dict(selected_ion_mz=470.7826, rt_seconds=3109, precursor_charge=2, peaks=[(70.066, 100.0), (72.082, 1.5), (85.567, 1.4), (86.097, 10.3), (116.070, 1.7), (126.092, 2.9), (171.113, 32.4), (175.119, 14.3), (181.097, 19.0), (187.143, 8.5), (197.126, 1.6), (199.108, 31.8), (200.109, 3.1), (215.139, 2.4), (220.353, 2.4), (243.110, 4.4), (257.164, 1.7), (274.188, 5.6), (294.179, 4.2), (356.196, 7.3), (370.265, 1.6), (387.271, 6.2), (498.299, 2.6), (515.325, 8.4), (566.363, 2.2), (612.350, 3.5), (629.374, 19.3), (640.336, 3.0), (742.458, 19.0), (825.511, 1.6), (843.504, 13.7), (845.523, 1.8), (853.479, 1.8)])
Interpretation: PTINQLVR
How sure: high, 99%
Runners-up: -
PTMs: none
Error: +0.5 ppm
Protein match: Small ribosomal subunit protein uS12 (rpsL, P0A4A7)
Location: 2-9
Neutral mass: 939.551 Da
Peak assignments:
  70.066 P immonium
  72.082 V immonium
  86.097 L/I immonium
  171.113 a2
  175.119 y1
  181.097 b2-H2O
  187.143 int(TI-CO)
  199.108 b2
  200.109 b2 13C
  215.139 int(TI)
  243.110 int(NQ)
  257.164 y2-NH3
  274.188 y2
  294.179 b3-H2O
  356.196 int(INQ)
  387.271 y3
  498.299 y4-NH3
  515.325 y4
  612.350 y5-NH3
  629.374 y5
  742.458 y6
  843.504 y7

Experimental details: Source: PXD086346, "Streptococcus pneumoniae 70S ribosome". Sample organism: Streptococcus pneumoniae TIGR4. Sample conditions: strain: TIGR4; material: purified 70S ribosome; extract: in-gel trypsin digest, three gel slices. The protein sample was treated with trypsin for digestion. Run on Q Exactive HF.